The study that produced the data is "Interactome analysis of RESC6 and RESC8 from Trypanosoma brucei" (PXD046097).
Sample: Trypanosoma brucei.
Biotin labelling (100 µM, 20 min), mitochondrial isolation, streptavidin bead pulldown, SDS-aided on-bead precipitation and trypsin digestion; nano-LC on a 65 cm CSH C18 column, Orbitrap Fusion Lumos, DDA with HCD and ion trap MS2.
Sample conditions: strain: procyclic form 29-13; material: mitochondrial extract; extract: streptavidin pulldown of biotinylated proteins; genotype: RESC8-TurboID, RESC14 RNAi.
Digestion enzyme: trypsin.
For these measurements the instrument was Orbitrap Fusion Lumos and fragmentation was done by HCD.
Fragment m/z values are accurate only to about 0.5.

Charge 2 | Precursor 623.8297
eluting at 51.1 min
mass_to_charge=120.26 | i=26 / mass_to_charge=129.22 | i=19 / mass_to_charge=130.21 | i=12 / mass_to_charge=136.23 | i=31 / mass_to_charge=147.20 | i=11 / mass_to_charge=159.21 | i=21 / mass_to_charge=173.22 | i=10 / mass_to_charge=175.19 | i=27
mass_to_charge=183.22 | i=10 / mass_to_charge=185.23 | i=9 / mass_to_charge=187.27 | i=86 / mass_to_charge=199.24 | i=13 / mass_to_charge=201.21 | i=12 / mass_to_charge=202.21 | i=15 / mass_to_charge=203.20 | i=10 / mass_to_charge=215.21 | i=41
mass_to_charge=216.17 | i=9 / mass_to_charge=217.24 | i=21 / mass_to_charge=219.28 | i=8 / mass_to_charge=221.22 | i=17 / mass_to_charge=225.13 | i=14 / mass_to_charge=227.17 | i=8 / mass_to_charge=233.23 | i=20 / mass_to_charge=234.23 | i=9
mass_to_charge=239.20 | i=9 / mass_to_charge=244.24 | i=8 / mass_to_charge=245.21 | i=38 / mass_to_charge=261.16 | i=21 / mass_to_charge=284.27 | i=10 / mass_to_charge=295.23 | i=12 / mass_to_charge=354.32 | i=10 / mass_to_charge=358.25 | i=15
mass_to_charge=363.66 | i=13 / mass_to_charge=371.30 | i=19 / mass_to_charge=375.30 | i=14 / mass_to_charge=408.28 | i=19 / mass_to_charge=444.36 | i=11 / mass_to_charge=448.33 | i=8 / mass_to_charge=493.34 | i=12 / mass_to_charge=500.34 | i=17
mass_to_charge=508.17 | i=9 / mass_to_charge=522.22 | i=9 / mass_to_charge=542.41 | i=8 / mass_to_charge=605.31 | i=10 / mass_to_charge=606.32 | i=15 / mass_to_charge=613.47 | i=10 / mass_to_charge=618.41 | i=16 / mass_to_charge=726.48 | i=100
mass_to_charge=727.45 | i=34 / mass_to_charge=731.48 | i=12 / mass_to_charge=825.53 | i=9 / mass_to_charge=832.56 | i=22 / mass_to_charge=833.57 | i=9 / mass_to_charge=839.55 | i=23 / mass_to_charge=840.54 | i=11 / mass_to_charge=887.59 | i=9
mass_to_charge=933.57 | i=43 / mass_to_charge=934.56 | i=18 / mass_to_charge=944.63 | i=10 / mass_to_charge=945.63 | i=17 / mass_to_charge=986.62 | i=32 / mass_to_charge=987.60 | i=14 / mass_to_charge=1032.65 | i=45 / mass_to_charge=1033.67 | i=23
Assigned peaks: 726.48 y6, 727.45 y6 13C, 986.62 y8, 175.19 y1, 120.26 imm F, 839.55 y7, 261.16 b2, 233.23 a2, 371.30 y3, 408.28 b3, 500.34 y4, 618.41 b5, 987.60 y8 13C, 493.34 a4, 840.54 y7 13C, 354.32 y3-NH3, 542.41 y9++
Interpretation: YPFLPEEPVR, very high
Mods: none | Formula: C60H87N13O16 | Calculated mass: 1245.6394 Da | Precursor error: +4.4 ppm | Explained intensity: 34% | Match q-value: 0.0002 | From protein: Clu domain-containing protein (Tb08.4A8.470, Q57UX4) | Protein's organism: Trypanosoma brucei | Observed mass: 1245.645 Da | Residues whose order the peaks leave open: P8-V9